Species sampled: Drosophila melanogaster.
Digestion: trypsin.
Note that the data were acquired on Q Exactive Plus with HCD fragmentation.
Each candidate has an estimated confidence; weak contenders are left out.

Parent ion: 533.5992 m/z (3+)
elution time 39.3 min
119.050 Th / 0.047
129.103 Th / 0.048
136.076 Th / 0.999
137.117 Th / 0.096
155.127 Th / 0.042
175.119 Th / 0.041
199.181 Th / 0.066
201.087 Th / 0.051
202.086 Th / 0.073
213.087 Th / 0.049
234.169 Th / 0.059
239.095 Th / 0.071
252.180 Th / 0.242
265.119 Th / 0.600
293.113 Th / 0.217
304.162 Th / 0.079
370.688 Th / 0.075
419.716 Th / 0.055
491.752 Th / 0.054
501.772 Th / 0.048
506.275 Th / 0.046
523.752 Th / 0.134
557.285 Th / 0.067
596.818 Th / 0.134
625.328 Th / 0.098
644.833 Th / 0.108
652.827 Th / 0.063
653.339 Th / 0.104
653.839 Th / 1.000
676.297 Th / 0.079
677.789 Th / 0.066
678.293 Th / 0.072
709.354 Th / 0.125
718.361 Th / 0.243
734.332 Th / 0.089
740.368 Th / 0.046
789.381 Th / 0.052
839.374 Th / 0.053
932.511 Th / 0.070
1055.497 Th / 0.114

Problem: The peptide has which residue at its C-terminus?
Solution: K, that is, lysine.

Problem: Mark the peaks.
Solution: y1 +K(+8) at 155.127 | y2 +P at 252.180 | y8 at 932.511 | y10++ +PY at 596.818 | y11++ +G at 625.328 | y12++ +G at 653.839 | y13++ +E at 718.361 | b2 +YE at 293.113 | y1-H2O at 137.117 | y2-H2O at 234.169 | y12-H2O++ at 644.833 | y13-H2O++ at 709.354 | a2 at 265.119 | imm(Y) at 136.076

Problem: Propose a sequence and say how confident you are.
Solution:
* YEGGPYGQR(+10)PMTPK(+8): firm, 99%

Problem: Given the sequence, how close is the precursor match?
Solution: m/z (calc) = 533.5965; error = +5.0 ppm.

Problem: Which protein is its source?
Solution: RH13835p (Dmel\CG5746, Q8IGI0), residues 288 to 301 (not unique: other genes encoding it, 1).

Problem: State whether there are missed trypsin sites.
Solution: Count: 0.

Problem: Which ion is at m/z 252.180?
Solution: The peak at m/z 252.180 is the ion y2, which here means the last 2 residues (PK), charge 1+.